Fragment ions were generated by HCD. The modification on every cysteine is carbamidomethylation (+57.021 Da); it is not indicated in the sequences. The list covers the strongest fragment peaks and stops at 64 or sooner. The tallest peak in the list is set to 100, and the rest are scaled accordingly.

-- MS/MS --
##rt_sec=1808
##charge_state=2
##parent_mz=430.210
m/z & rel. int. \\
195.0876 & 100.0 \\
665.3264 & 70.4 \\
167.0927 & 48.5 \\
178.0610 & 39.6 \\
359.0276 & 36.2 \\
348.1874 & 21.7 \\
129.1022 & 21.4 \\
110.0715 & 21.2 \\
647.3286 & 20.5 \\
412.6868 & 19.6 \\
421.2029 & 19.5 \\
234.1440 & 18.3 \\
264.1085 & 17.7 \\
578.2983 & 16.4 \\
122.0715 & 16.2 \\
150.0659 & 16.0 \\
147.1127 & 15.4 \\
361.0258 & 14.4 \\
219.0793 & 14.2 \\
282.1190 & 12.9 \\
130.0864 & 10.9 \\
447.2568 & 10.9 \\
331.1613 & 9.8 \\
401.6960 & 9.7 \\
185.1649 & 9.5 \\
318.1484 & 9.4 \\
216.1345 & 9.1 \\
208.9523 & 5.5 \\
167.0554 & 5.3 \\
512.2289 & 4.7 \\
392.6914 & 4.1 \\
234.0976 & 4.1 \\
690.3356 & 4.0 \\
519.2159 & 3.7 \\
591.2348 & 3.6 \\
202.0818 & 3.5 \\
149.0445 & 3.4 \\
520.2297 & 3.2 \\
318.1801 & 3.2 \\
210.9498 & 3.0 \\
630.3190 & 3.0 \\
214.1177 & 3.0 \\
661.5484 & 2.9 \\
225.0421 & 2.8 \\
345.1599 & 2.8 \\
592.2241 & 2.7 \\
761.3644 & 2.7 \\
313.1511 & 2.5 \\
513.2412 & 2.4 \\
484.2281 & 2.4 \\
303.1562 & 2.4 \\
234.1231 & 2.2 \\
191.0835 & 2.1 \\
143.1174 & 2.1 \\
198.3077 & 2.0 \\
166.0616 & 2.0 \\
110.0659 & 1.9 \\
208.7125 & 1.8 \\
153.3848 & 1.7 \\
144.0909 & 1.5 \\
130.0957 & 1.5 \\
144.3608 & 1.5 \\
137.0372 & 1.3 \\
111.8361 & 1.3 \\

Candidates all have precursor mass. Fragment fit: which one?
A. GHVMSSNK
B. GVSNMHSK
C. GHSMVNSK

GHSMVNSK (C).

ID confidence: 0.90
Marked peaks: 147.1127: y(1) | 234.1440: y(2) | 348.1874: y(3) | 447.2568: y(4) | 578.2983: y(5) | 665.3264: y(6) | 401.6960: y(7)²⁺ | 195.0876: b(2) | 282.1190: b(3) | 512.2289: b(5) | 129.1022: y(1)-H2O | 130.0864: y(1)-NH3 | 216.1345: y(2)-H2O | 331.1613: y(3)-NH3 | 392.6914: y(7)-H2O²⁺ | 264.1085: b(3)-H2O | 167.0927: a(2) | 421.2029: precursor-H2O²⁺ | 191.0835: internal SM-CO | 202.0818: internal NS | 214.1177: internal VN | 219.0793: internal SM | 318.1484: internal SMV | 345.1599: internal MVN | 110.0715: imm. H